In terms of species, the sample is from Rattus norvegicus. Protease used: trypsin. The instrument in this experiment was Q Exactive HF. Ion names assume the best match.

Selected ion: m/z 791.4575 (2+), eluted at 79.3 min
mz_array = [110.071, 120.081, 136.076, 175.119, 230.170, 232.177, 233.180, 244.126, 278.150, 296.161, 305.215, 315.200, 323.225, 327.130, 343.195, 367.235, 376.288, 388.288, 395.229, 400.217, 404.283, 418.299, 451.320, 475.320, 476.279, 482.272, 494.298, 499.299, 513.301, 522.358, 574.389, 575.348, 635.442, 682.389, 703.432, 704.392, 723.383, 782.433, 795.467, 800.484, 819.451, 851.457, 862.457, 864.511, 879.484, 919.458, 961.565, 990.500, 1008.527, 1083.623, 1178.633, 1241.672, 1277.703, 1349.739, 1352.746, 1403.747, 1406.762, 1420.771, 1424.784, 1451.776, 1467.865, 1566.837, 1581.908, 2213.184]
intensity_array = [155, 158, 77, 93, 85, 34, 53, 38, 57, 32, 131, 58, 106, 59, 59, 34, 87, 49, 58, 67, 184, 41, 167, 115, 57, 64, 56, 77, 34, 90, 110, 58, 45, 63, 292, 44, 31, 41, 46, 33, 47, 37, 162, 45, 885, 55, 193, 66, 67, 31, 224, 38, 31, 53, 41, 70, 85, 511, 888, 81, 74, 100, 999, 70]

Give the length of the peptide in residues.
A total of 11 residues.

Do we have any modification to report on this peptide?
Yes, modified as follows: a TMTpro tag on the N-terminus.

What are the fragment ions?
precursor+ at 1581.908, y7+ at 879.484, b4+ at 703.432, y10+ at 1178.633, b1+ at 404.283, y7-NH3+ at 862.457, intact tag at 305.215, b2+ at 475.320, b3+ at 574.389, y1+ at 175.119, a1+ at 376.288, y4+ at 499.299, y8+ at 1008.527, y4-NH3+ at 482.272, y5++ at 343.195, y6+ at 782.433, b5+ at 800.484, b7+ at 1083.623

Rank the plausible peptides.
[TMTpro]-VAVEPPWPLNR
Match confidence: 0.99
Alternative assignments: none in contention